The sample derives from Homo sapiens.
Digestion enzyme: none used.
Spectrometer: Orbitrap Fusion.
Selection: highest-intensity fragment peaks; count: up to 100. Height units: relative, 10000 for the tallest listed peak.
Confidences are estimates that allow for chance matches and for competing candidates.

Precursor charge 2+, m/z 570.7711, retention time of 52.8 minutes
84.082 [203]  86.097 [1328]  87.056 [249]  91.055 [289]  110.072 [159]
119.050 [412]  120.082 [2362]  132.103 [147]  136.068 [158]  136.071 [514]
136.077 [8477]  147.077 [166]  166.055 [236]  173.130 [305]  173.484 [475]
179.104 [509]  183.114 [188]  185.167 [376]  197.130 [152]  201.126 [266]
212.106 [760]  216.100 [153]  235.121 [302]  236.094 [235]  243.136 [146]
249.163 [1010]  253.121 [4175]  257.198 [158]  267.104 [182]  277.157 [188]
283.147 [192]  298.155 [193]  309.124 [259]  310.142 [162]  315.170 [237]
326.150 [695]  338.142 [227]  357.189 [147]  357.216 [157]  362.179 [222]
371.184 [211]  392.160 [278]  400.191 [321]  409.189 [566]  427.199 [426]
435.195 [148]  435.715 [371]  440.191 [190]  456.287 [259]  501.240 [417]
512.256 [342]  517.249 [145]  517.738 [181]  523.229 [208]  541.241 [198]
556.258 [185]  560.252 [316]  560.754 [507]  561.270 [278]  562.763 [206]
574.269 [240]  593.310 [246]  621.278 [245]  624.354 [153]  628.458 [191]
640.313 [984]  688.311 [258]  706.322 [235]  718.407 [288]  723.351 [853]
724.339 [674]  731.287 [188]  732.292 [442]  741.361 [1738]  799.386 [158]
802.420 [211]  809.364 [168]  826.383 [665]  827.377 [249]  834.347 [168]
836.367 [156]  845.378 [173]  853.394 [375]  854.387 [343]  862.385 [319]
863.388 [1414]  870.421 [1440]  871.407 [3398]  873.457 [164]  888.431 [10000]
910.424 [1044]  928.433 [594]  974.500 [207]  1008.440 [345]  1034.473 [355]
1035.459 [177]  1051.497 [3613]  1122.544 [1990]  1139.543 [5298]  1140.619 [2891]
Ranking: {"VTNPNNTFYA": 0.99}
Intensity explained: 57% | Bonds covered: 6 of 9 | Protein match: Stress-70 protein, mitochondrial (HSPA9, P38646) | Residues: 110-119 | Protein's organism: Homo sapiens | Neutral mass: 1139.528 Da | Residues the ladder does not order: V1-T2, P4-N6
Explained peaks:
y2: 253.12
y3: 400.19
y4: 501.24
y7: 826.38
b2: 201.13
b3: 315.17
b6: 640.31
b7: 741.36
b8: 888.43
b9: 1051.50
b2-18: 183.11
b7-18: 723.35
b7-17: 724.34
b8-18: 870.42
b8-17: 871.41
b9-17: 1034.47
a2: 173.13
internal NP: 212.11
internal TN: 216.10
internal NPN: 326.15
internal TNPN: 427.20
internal NPNN: 440.19
internal PNNTF: 574.27
immonium N: 87.06
immonium F: 120.08
immonium Y: 136.08